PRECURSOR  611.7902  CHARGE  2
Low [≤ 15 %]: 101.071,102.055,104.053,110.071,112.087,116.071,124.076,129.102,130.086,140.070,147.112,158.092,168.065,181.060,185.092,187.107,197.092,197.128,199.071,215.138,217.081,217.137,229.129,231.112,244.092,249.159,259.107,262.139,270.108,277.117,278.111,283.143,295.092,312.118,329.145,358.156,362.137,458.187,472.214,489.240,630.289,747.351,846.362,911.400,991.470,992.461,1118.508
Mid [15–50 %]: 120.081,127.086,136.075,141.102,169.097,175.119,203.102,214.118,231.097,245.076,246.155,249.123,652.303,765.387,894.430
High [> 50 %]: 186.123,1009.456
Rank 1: NVDELYNEAR, very high
Mods: none
Formula: C51H79N15O20
Monoisotopic mass: 1221.5626 Da
Error: +2.7 ppm
Bond coverage: 7 of 9
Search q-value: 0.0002
Protein's organism: Brugia malayi
Neutral mass: 1221.566 Da
Residues whose order the peaks leave open: N1-V2, N7-E8
Annotation:
186.123: a2
1009.456: y8
136.075: Y immonium
652.303: y5
214.118: b2
245.076: internal DE
175.119: y1
246.155: y2
894.430: y7
765.387: y6
217.081: internal DE-CO
489.240: y4
102.055: E immonium
158.092: y1-NH3
244.092: internal NE
197.092: b2-NH3
329.145: b3
278.111: internal YN
458.187: b4
112.087: R-NH3 immonium
312.118: b3-NH3
472.214: y4-NH3
229.129: y2-NH3

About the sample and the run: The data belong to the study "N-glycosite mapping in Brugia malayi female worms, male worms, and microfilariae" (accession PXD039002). Origin (species): Brugia malayi. The sample: material: microfilariae; time: microfilariae; treatment: PNGase F deglycosylation in 18O water; extract: total tryptic peptides (no enrichment). The digest was prepared with trypsin. Spectra from Q Exactive, fragmentation method HCD.